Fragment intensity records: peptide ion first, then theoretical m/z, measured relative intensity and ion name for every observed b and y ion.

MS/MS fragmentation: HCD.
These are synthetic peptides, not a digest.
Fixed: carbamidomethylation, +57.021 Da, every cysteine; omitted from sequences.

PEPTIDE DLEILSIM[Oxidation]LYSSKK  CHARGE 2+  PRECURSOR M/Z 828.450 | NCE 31
{147.113, 46} <y1>
{229.118, 478} <b2>
{275.208, 30} <y2>
{358.161, 1000} <b3>
{362.240, 47} <y3>
{449.272, 134} <y4>
{471.245, 321} <b4>
{536.789, 42} <y9 2+>
{584.329, 67} <b5>
{593.331, 95} <y10 2+>
{612.335, 105} <y5>
{649.873, 86} <y11 2+>
{671.361, 33} <b6>
{714.394, 50} <y12 2+>
{725.419, 78} <y6>
{770.936, 21} <y13 2+>
{872.455, 175} <y7>
{931.480, 7} <b8>
{985.539, 146} <y8>
{1044.565, 10} <b9>
{1072.571, 531} <y9>
{1185.655, 406} <y10>
{1298.739, 114} <y11>
{1427.781, 48} <y12>

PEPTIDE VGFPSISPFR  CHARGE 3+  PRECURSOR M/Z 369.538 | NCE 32
{157.097, 171} <b2>
{175.119, 727} <y1>
{210.124, 391} <y3 2+>
{253.640, 64} <y4 2+>
{304.166, 51} <b3>
{322.187, 368} <y2>
{419.240, 1000} <y3>
{506.272, 591} <y4>
{601.334, 18} <b6>
{619.356, 18} <y5>
{688.366, 69} <b7>
{706.388, 43} <y6>
{785.419, 243} <b8>
{803.441, 73} <y7>

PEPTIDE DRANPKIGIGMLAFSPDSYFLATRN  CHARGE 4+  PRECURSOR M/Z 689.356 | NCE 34
{133.061, 269} <y1>
{272.135, 123} <b2>
{287.669, 19} <y5 2+>
{289.162, 100} <y2>
{341.685, 17} <b6 2+>
{343.172, 42} <b3>
{361.203, 37} <y6 2+>
{390.210, 356} <y3>
{398.227, 19} <b7 2+>
{422.904, 14} <b12 3+>
{426.738, 21} <b8 2+>
{442.735, 16} <y7 2+>
{446.583, 25} <b13 3+>
{457.215, 626} <b4>
{461.247, 1000} <y4>
{483.280, 18} <b9 2+>
{511.791, 44} <b10 2+>
{524.617, 66} <b15 3+>
{554.268, 46} <b5>
{574.331, 825} <y5>
{577.311, 233} <b11 2+>
{592.291, 179} <y10 2+>
{624.321, 29} <b18 3+>
{633.853, 209} <b12 2+>
{635.807, 22} <y11 2+>
{669.372, 304} <b13 2+>
{682.363, 69} <b6>
{721.399, 642} <y6>
{742.906, 105} <b14 2+>
{786.422, 249} <b15 2+>
{795.447, 94} <b7>
{828.430, 16} <y23 3+>
{852.469, 18} <b8>
{884.462, 126} <y7>
{892.462, 115} <b17 2+>
{935.978, 143} <b18 2+>
{965.553, 35} <b9>
{971.495, 110} <y8>
{1017.509, 53} <b19 2+>
{1086.521, 69} <y9>
{1091.043, 22} <b20 2+>
{1153.615, 15} <b11>
{1183.574, 140} <y10>
{1270.606, 26} <y11>

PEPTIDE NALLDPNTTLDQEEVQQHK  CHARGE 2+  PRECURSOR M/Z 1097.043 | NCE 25
{186.087, 99} <b2>
{284.172, 64} <y2>
{299.171, 427} <b3>
{412.255, 108} <b4>
{527.282, 254} <b5>
{540.289, 86} <y4>
{639.357, 53} <y5>
{738.378, 10} <b7>
{768.400, 46} <y6>
{833.905, 1000} <y14 2+>
{839.426, 32} <b8>
{891.419, 188} <y15 2+>
{897.442, 50} <y7>
{940.473, 29} <b9>
{947.961, 138} <y16 2+>
{1004.503, 119} <y17 2+>
{1023.990, 28} <b18 2+>
{1025.501, 110} <y8>
{1040.021, 12} <y18 2+>
{1053.557, 31} <b10>
{1140.528, 122} <y9>
{1168.584, 47} <b11>
{1253.612, 70} <y10>
{1296.643, 9} <b12>
{1354.660, 71} <y11>
{1425.686, 8} <b13>
{1455.707, 39} <y12>
{1569.750, 9} <y13>
{1666.803, 394} <y14>
{1781.830, 133} <y15>
{1781.855, 133} <b16>
{1894.914, 22} <y16>

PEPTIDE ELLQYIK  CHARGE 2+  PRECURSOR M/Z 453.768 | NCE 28
{147.113, 1000} <y1>
{389.247, 33} <y6 2+>
{647.340, 49} <b5>
{760.424, 97} <b6>

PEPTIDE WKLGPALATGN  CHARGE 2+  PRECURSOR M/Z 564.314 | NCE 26
{133.061, 978} <y1>
{190.082, 941} <y2>
{291.130, 887} <y3>
{315.182, 445} <b2>
{362.167, 521} <y4>
{383.734, 90} <b7 2+>
{419.253, 102} <b8 2+>
{428.266, 239} <b3>
{469.777, 97} <b9 2+>
{475.251, 162} <y5>
{485.287, 164} <b4>
{498.287, 123} <b10 2+>
{643.341, 260} <y7>
{653.377, 242} <b6>
{700.362, 209} <y8>
{766.461, 773} <b7>
{813.446, 651} <y9>
{837.498, 1000} <b8>
{938.546, 732} <b9>
{941.541, 275} <y10>
{995.567, 555} <b10>

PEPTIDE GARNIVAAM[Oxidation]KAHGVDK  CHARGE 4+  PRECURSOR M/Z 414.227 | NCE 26
{129.066, 4} <b2>
{147.113, 64} <y1>
{200.109, 5} <b4 2+>
{256.651, 72} <b5 2+>
{262.140, 64} <y2>
{278.148, 2} <y5 2+>
{285.167, 11} <b3>
{306.185, 35} <b6 2+>
{313.666, 6} <y6 2+>
{324.836, 22} <y9 3+>
{341.703, 8} <b7 2+>
{348.515, 78} <y10 3+>
{361.208, 12} <y3>
{377.714, 18} <y7 2+>
{381.538, 23} <y11 3+>
{399.210, 150} <b4>
{412.893, 3} <b12 3+>
{418.230, 70} <y4>
{419.232, 59} <y12 3+>
{451.232, 114} <y8 2+>
{486.750, 219} <y9 2+>
{503.265, 10} <b15 3+>
{509.280, 23} <y14 3+>
{512.294, 566} <b5>
{522.269, 1000} <y10 2+>
{550.306, 3} <b11 2+>
{555.289, 39} <y5>
{571.803, 101} <y11 2+>
{611.362, 50} <b6>
{626.326, 63} <y6>
{682.399, 13} <b7>
{754.421, 40} <y7>
{901.456, 9} <y8>
{972.493, 3} <y9>

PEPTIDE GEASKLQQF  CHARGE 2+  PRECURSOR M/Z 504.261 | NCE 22
{166.086, 340} <y1>
{187.071, 845} <b2>
{258.108, 234} <b3>
{294.145, 262} <y2>
{345.140, 82} <b4>
{357.693, 33} <b7 2+>
{411.229, 147} <y7 2+>
{421.722, 257} <b8 2+>
{473.235, 51} <b5>
{475.751, 15} <y8 2+>
{535.287, 51} <y4>
{586.320, 90} <b6>
{663.382, 115} <y5>
{714.378, 480} <b7>
{750.414, 406} <y6>
{821.452, 1000} <y7>
{842.437, 403} <b8>

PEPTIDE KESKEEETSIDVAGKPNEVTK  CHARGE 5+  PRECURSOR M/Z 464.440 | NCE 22
{147.113, 14} <y1>
{248.160, 20} <y2>
{258.145, 4} <b2>
{315.178, 46} <y9 3+>
{345.177, 10} <b3>
{347.229, 9} <y3>
{348.201, 98} <y10 3+>
{350.165, 7} <b9 3+>
{366.182, 2} <b6 2+>
{386.544, 22} <y11 3+>
{387.859, 3} <b10 3+>
{408.235, 19} <y7 2+>
{424.238, 13} <y12 3+>
{426.202, 20} <b11 3+>
{430.703, 6} <b7 2+>
{436.745, 326} <y8 2+>
{459.224, 10} <b12 3+>
{472.264, 1000} <y9 2+>
{473.272, 145} <b4>
{476.271, 4} <y4>
{481.227, 22} <b8 2+>
{482.903, 3} <b13 3+>
{521.798, 312} <y10 2+>
{524.743, 376} <b9 2+>
{579.312, 362} <y11 2+>
{581.285, 125} <b10 2+>
{590.314, 5} <y5>
{602.314, 6} <b5>
{635.854, 3} <y12 2+>
{638.799, 570} <b11 2+>
{687.367, 151} <y6>
{731.357, 5} <b6>
{815.462, 3} <y7>
{860.400, 7} <b7>
{872.484, 8} <y8>
{943.521, 6} <y9>
{961.447, 3} <b8>
{1048.479, 6} <b9>

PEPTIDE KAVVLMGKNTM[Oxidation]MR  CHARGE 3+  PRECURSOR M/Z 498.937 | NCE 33
{175.119, 1000} <y1>
{200.139, 107} <b2>
{227.101, 31} <y3 2+>
{299.208, 128} <b3>
{398.276, 147} <b4>
{398.694, 42} <y6 2+>
{427.205, 172} <y7 2+>
{453.195, 117} <y3>
{492.725, 239} <y8 2+>
{511.360, 186} <b5>
{549.267, 319} <y9 2+>
{554.242, 211} <y4>
{595.325, 56} <b11 2+>
{598.801, 271} <y10 2+>
{642.401, 77} <b6>
{648.335, 235} <y11 2+>
{668.285, 379} <y5>
{683.854, 358} <y12 2+>
{699.422, 40} <b7>
{853.402, 242} <y7>
{984.442, 132} <y8>
{1097.526, 58} <y9>

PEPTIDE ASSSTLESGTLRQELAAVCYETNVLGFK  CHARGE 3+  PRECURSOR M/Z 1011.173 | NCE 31
{147.113, 170} <y1>
{159.076, 115} <b2>
{246.108, 42} <b3>
{282.181, 20} <y5 2+>
{294.181, 141} <y2>
{333.140, 19} <b4>
{351.203, 520} <y3>
{434.188, 72} <b5>
{464.287, 470} <y4>
{547.272, 91} <b6>
{563.355, 130} <y5>
{595.804, 27} <b12 2+>
{615.795, 174} <y10 2+>
{659.833, 34} <b13 2+>
{665.329, 25} <y11 2+>
{676.315, 78} <b7>
{677.398, 143} <y6>
{700.848, 18} <y12 2+>
{724.355, 198} <b14 2+>
{778.446, 362} <y7>
{780.897, 154} <b15 2+>
{816.415, 217} <b16 2+>
{851.934, 151} <b17 2+>
{907.488, 381} <y8>
{999.509, 115} <y17 2+>
{1056.051, 39} <y18 2+>
{1070.552, 560} <y9>
{1106.575, 46} <y19 2+>
{1135.086, 292} <y20 2+>
{1178.602, 421} <y21 2+>
{1190.601, 91} <b12>
{1230.582, 1000} <y10>
{1243.123, 520} <y22 2+>
{1299.665, 305} <y23 2+>
{1329.651, 363} <y11>
{1350.189, 151} <y24 2+>
{1393.705, 75} <y25 2+>
{1400.688, 262} <y12>
{1437.221, 39} <y26 2+>
{1447.702, 98} <b14>
{1471.725, 173} <y13>
{1560.786, 68} <b15>
{1584.809, 40} <y14>
{1631.823, 90} <b16>
{1702.861, 76} <b17>
{1801.929, 58} <b18>

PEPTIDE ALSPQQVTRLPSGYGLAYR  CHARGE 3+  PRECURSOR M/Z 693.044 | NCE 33
{175.119, 345} <y1>
{185.128, 381} <b2>
{272.160, 124} <b3>
{492.251, 52} <y9 2+>
{579.325, 110} <y5>
{626.844, 115} <y11 2+>
{677.367, 560} <y12 2+>
{726.902, 575} <y13 2+>
{790.931, 989} <y14 2+>
{799.410, 109} <y7>
{854.960, 470} <y15 2+>
{886.442, 120} <y8>
{903.487, 1000} <y16 2+>
{947.003, 729} <y17 2+>
{983.495, 247} <y9>

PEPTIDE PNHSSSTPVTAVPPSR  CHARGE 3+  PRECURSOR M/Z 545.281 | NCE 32
{175.119, 38} <y1>
{212.103, 31} <b2>
{228.632, 130} <y4 2+>
{359.204, 75} <y3>
{404.683, 65} <b8 2+>
{454.217, 53} <b9 2+>
{456.257, 1000} <y4>
{504.741, 91} <b10 2+>
{512.793, 180} <y10 2+>
{540.259, 53} <b11 2+>
{555.325, 196} <y5>
{626.362, 173} <y6>
{643.341, 54} <y13 2+>
{711.306, 156} <b7>
{727.410, 315} <y7>
{907.427, 58} <b9>